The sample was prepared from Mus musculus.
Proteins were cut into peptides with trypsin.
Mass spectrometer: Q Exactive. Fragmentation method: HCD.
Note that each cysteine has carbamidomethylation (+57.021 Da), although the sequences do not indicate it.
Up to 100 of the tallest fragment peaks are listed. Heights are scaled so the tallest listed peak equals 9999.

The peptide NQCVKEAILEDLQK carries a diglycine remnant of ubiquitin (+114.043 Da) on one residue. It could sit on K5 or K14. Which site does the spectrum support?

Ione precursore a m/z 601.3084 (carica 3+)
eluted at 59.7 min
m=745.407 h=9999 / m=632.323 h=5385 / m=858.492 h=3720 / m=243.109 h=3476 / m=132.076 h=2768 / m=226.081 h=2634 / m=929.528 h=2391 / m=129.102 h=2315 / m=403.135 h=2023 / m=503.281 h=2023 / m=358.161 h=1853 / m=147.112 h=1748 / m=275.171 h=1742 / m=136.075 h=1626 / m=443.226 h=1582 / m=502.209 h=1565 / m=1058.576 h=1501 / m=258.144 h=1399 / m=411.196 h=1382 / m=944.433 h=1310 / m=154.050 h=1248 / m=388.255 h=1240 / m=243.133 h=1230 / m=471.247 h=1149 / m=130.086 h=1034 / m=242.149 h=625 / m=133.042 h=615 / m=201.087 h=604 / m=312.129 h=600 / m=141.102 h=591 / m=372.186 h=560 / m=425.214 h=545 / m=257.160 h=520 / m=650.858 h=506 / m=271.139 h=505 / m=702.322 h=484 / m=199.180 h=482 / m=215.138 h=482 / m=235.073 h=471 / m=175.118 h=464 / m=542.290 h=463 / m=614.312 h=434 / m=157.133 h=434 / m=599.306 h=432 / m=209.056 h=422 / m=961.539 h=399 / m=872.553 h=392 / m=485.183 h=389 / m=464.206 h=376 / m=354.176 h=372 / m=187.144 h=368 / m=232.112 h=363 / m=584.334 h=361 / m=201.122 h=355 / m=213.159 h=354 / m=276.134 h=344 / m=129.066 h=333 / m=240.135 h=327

The peptide is NQCVK(+114.04)EAILEDLQK, with the modification on K5. There is a fit between y5 at 632.323, y6 at 745.407 and y7 at 858.492 and K5, and none between y5 at 632.323, y6 at 745.407 and y7 at 858.492 and K14.

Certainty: confident, 99%
Fragment ions: 129.102 y1-H2O | 130.086 y1-NH3 | 133.042 imm. C(cam) | 147.112 y1 | 201.087 internal-EA | 215.138 internal-LE-CO | 226.081 b2-NH3 | 242.149 internal-LQ | 243.109 b2 | 243.133 internal-LE | 257.160 y2-H2O | 258.144 y2-NH3 | 275.171 y2 | 354.176 internal-K(+114.04)E-H2O | 358.161 internal-LED | 372.186 internal-K(+114.04)E | 388.255 y3 | 403.135 b3 | 425.214 internal-K(+114.04)EA-H2O | 443.226 internal-K(+114.04)EA | 464.206 b7-NH3(2+) | 471.247 internal-ILED | 485.183 b4-NH3 | 502.209 b4 | 503.281 y4 | 542.290 internal-VK(+114.04)EA | 614.312 y5-H2O | 632.323 y5 | 650.858 y10(2+) | 745.407 y6 | 858.492 y7 | 929.528 y8 | 944.433 b7 | 1058.576 y9